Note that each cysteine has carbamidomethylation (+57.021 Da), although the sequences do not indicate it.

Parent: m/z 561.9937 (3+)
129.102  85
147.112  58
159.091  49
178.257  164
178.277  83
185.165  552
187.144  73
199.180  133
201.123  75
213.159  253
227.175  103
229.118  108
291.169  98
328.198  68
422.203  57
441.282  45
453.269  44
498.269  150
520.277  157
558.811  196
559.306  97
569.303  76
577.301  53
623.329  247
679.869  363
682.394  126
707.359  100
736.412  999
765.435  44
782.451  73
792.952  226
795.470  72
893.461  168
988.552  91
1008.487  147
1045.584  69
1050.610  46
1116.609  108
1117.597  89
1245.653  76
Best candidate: VLLLEAGPKDLLMGSK (confidence 0.99)
PTMs: none; Formula: C76H134N18O22S; Calculated mass: 1682.9641 Da; Protein match: Choline dehydrogenase, mitochondrial (Chdh, Q8BJ64); Protein positions: 69-84; Species: Mus musculus; Neutral mass: 1682.959 Da; Stretches of unproven order: P8-L12, G14-S15
Labelled peaks:
129.102: y(1)-H2O
147.112: y(1)
185.165: a(2)
199.180: int LL-CO
201.123: int DL-CO
213.159: b(2)
227.175: int LL
229.118: int DL
291.169: y(3)
422.203: y(4)
558.811: y(11)^2
623.329: y(12)^2
679.869: y(13)^2
736.412: y(14)^2
792.952: y(15)^2
988.552: y(9)
1045.584: y(10)
1116.609: y(11)
1245.653: y(12)

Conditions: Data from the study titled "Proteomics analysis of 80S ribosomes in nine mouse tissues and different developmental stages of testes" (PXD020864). Origin (species): Mus musculus. Recorded for this sample: material: kidney; time: adult; extract: 80S ribosome (monosome) proteins. Enzyme: trypsin. The measurements used Orbitrap Fusion Lumos as the mass spectrometer and HCD for fragmentation.